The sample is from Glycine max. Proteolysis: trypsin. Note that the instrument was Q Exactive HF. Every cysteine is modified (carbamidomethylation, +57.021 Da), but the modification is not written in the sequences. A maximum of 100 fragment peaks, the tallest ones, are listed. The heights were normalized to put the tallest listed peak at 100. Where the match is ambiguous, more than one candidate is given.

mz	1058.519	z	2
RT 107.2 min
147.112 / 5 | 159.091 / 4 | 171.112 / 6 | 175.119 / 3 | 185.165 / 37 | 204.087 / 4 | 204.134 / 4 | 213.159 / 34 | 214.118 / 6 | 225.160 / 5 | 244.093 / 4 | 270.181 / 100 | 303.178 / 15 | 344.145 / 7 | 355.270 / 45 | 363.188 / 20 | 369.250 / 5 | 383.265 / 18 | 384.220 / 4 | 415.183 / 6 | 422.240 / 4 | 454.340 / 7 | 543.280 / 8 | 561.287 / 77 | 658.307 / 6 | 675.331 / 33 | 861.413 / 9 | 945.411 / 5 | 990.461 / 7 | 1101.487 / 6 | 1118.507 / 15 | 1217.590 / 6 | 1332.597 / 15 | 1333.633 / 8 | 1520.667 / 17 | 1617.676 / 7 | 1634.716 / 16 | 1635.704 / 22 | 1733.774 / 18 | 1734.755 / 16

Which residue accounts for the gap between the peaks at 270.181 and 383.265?
The residue matching the gap of 113.084 is leucine or isoleucine (L/I), residue mass 113.084.

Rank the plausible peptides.
LVGIVNGMDVQEWNPTTDK (0.99)

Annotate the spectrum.
147.112 [y1], 159.091 [immonium W], 171.112 [internal GI], 185.165 [a2], 213.159 [b2], 214.118 [internal VN], 270.181 [b3], 355.270 [a4], 363.188 [y3], 369.250 [internal VGIV], 383.265 [b4], 415.183 [internal PTTD], 543.280 [y5-H2O], 561.287 [y5], 658.307 [y6-NH3], 675.331 [y6], 861.413 [y7], 990.461 [y8], 1101.487 [y9-NH3], 1118.507 [y9], 1217.590 [y10], 1332.597 [y11], 1520.667 [y13], 1617.676 [y14-NH3], 1634.716 [y14], 1733.774 [y15]

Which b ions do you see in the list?
b2, b3 and b4.